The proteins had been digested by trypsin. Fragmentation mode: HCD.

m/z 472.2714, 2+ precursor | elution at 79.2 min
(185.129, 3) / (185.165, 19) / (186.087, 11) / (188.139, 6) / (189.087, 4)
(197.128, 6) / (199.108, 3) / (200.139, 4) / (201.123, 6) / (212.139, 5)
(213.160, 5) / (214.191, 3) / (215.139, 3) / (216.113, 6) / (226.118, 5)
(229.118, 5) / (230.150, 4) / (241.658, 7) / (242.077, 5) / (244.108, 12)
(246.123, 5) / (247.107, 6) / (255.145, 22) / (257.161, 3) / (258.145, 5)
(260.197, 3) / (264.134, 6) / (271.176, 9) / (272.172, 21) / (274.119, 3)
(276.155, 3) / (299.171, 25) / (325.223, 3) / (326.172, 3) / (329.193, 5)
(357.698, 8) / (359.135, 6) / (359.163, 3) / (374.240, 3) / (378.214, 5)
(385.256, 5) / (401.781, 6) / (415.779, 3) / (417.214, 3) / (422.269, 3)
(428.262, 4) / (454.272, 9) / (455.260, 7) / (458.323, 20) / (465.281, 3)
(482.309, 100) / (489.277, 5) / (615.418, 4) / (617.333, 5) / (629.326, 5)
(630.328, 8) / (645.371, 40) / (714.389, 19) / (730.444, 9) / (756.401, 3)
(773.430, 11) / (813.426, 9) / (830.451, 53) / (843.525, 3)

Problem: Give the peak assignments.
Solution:
272.172 y2 +PR
385.256 y3 +L
482.309 y4 +P
241.658 y4++
645.371 y5 +Y
773.430 y6 +Q
830.451 y7 +G
299.171 b3 +IGQ
255.145 y2-NH3
465.281 y4-NH3
756.401 y6-NH3
813.426 y7-NH3
271.176 a3
186.087 internal-GQ

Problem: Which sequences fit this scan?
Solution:
1. IGQYPLPR (confidence 99%)